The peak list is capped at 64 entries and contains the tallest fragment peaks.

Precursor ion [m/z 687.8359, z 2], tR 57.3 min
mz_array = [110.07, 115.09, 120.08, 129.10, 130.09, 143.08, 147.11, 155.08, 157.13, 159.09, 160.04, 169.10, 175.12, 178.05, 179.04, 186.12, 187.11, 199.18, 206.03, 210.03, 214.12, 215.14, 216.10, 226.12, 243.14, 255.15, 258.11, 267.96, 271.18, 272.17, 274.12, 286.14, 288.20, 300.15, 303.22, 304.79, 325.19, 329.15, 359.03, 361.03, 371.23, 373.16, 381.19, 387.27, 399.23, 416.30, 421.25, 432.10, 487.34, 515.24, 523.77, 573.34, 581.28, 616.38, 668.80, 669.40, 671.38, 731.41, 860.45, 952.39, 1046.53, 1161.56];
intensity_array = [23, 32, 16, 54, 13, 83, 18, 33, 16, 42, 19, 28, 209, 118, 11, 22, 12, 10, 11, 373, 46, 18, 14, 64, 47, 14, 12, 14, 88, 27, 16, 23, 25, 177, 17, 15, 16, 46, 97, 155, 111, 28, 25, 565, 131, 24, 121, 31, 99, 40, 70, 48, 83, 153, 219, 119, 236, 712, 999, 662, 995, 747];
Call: AAADWEDEALKR
Posterior probability: 99%
Theoretical neutral mass: 1373.6575 Da; Mass error: -0.2 ppm; Intensity explained: 54%; Backbone bonds with an ion: 10 of 11; Protein: Mitochondrial NADH:ubiquinone oxidoreductase 10 kDa subunit (CHLRE_13g571150v5, Q6QAY2); Position in protein: 49-60; Precursor neutral mass: 1373.657 Da; Order not shown by the fragments: none
Fragment annotation: 860.45 y(7), 1046.53 y(8), 1161.56 y(9), 731.41 y(6), 175.12 y(1), 616.38 y(5), 487.34 y(4), 143.08 b(2), 581.28 y(9)++, 523.77 y(8)++, 329.15 b(4), 214.12 b(3), 159.09 W immonium, 515.24 b(5), 115.09 a(2), 373.16 internal-ADW, 416.30 y(3), 186.12 a(3), 303.22 y(2)

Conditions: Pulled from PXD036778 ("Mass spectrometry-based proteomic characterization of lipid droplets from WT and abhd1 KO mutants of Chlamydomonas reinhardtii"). Sampled organism(s): Chlamydomonas reinhardtii. Sample conditions: material: isolated lipid droplets; treatment: nitrogen starvation; genotype: abhd1-1 knockout. Digestion: trypsin. MS instrument: Q Exactive HF.